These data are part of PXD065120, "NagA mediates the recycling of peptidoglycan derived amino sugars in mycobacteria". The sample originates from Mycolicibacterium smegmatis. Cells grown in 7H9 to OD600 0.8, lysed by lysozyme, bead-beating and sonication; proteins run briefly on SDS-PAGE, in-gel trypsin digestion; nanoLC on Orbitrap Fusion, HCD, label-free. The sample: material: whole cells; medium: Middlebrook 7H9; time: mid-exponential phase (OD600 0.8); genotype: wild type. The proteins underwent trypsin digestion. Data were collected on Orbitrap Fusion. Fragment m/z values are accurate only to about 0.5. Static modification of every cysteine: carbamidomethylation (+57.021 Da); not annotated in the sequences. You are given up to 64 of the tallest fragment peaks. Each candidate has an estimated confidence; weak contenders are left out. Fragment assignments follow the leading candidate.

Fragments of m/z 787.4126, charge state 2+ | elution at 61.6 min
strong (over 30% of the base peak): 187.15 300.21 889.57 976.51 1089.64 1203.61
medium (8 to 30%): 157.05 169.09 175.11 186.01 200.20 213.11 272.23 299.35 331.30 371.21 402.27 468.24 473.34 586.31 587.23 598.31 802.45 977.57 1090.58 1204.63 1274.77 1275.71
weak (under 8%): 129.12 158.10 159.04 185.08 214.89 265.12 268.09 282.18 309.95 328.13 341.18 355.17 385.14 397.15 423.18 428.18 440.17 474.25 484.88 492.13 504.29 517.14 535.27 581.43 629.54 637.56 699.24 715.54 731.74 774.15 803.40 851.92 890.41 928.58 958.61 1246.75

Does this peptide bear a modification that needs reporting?
Negative.

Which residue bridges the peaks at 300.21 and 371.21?
The gap amounts to 71.00; the matching residue is alanine (A) at residue mass 71.04.

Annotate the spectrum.
175.11 is y1 +R | 331.30 is y3 +GV | 402.27 is y4 +A | 473.34 is y5 +A | 586.31 is y6 +I | 715.54 is y7 +E | 802.45 is y8 +S | 889.57 is y9 +S | 976.51 is y10 +S | 1089.64 is y11 +L | 1203.61 is y12 +N | 1274.77 is y13 +A | 187.15 is b2 +GE | 300.21 is b3 +L | 371.21 is b4 +A | 598.31 is b6 +NL | 157.05 is y1-H2O | 958.61 is y10-H2O | 169.09 is b2-H2O | 282.18 is b3-H2O | 468.24 is b5-NH3 | 581.43 is b6-NH3 | 159.04 is a2 | 272.23 is a3 | 474.25 is y5 isotope | 803.40 is y8 isotope | 890.41 is y9 isotope | 977.57 is y10 isotope | 1090.58 is y11 isotope | 1204.63 is y12 isotope | 1275.71 is y13 isotope

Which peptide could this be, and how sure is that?
* GELANLSSSEIAAGVR	99%

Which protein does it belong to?
Triosephosphate isomerase (tpiA, A0QWW4), residues 197 to 212.

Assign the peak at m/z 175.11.
That's y1 at m/z 175.11, in other words the last residue (R), charge 1+.